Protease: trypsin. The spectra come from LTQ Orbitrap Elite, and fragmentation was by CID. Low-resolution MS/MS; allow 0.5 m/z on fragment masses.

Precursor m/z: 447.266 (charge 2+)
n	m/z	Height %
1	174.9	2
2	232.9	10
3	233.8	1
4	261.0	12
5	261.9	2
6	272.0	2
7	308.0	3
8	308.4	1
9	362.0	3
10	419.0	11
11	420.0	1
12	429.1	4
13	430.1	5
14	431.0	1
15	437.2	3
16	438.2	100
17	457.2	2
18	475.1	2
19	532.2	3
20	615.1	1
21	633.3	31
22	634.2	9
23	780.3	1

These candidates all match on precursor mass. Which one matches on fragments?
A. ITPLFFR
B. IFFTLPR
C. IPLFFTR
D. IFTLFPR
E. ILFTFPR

D

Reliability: confident, 98%
Explained peaks: 174.9 (y1) | 232.9 (a2) | 261.0 (b2) | 272.0 (y2) | 308.0 (y5-H2O++) | 362.0 (b3) | 419.0 (y3) | 420.0 (y3 M+1) | 438.2 (p-H2O++) | 475.1 (b4) | 532.2 (y4) | 633.3 (y5) | 634.2 (y5 M+1)